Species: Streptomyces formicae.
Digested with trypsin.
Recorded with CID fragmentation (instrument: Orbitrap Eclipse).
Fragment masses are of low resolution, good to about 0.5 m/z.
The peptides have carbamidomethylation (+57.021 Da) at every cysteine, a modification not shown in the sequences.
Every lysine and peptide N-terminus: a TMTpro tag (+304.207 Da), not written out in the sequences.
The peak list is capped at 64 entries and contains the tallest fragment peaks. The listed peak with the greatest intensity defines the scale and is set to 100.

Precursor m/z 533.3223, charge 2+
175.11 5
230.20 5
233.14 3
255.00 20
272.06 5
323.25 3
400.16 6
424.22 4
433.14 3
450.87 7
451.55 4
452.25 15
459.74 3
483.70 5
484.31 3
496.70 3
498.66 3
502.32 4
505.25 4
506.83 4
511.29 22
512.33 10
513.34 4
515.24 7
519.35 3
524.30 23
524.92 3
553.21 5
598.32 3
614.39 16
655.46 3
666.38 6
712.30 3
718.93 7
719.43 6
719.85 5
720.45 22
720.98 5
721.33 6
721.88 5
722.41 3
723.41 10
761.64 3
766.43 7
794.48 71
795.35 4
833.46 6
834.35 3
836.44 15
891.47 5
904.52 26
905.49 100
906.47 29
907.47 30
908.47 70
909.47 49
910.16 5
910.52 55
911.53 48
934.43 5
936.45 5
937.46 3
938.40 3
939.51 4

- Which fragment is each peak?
  y(1): 175.11
y(2): 272.06
y(4): 400.16
y(6): 614.39
b(1): 452.25
b(2): 553.21
b(3): 666.38
b(4): 723.41
b(5): 794.48
b(6): 891.47
a(1): 424.22
a(5): 766.43
precursor-H2O²⁺: 524.30
b(5) iso1: 795.35

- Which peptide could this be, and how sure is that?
  1. FTLGAPR: 0.99

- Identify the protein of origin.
  Putative peptidase (KY5_5229c, A0A291QFF3), residues 31 to 37.

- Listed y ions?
  y1, y2, y4 and y6.